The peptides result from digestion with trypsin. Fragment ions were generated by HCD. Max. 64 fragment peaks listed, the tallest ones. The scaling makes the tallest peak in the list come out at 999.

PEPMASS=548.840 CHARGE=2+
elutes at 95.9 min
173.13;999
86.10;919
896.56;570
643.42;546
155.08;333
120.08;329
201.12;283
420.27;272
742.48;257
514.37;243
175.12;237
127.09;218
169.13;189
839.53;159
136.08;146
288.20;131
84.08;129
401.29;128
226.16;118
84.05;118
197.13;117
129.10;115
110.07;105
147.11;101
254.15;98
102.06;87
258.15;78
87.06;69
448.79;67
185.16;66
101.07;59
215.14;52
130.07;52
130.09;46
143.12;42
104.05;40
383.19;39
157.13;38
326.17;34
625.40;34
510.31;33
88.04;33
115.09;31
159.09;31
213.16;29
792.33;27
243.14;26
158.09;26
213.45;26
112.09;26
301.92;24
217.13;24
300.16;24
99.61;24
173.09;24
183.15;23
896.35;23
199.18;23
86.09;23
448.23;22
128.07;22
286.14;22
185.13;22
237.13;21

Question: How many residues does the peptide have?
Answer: 10 residues in total.

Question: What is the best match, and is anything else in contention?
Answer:
- SLGPVELLLR (prob. 99%)

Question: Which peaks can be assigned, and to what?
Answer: 175.12 y_1; 288.20 y_2; 401.29 y_3; 514.37 y_4; 643.42 y_5; 742.48 y_6; 839.53 y_7; 420.27 y_7 2+; 896.56 y_8; 448.79 y_8 2+; 201.12 b_2; 258.15 b_3; 158.09 y_1-NH3; 625.40 y_5-H2O; 173.13 a_2; 127.09 internal GP-CO; 155.08 internal GP; 169.13 internal PV-CO; 197.13 internal PV; 215.14 internal EL-CO; 243.14 internal EL; 254.15 internal GPV; 326.17 internal PVE; 383.19 internal GPVE; 84.05 imm. E-H2O; 86.10 imm. L/I; 102.06 imm. E; 112.09 imm. R-NH3

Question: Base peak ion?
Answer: It is a_2 at m/z 173.13: the first 2 residues (SL), charge 1+, minus CO.

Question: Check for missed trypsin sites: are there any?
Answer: It has none.

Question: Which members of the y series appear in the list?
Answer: y1, y2, y3, y4, y5, y6, y7 and y8.

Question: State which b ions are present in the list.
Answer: b2 and b3.